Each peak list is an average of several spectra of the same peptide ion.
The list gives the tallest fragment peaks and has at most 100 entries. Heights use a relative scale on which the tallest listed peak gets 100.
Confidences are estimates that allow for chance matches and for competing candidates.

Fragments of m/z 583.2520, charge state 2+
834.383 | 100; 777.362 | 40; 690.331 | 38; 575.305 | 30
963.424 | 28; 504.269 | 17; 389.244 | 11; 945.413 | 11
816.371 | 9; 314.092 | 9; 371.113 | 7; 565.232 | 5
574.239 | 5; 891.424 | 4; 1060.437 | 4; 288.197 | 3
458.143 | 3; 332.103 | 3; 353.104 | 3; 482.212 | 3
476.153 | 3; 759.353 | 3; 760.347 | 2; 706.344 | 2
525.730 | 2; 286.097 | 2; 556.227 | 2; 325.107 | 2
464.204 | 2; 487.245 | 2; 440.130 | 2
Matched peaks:
y8 834.383
y7 777.362
y6 690.331
y5 575.305
y9 963.424
y4 504.269
y3 389.244
y9-H2O 945.413
y8-H2O 816.371
b3-H2O 314.092
b4-H2O 371.113
parent-H2O(2+) 574.239
y2 288.197
b5-H2O 458.143
b3 332.103
y9(2+) 482.212
b5 476.153
y7-H2O 759.353
y7-H2O iso1 760.347
y10(2+) 525.730
y4-NH3 487.245
Peptide call: DSEGSDADTLR, probability 0.99
Mods: none
Molecular formula: C44H72N14O23
Theoretical neutral mass: 1164.4895 Da
Share of listed intensity explained: 92%
Bonds covered: 9 of 10
Residues the ladder does not order: L10-R11

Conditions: Organism: Zea mays. MS2 fragmentation method: CID.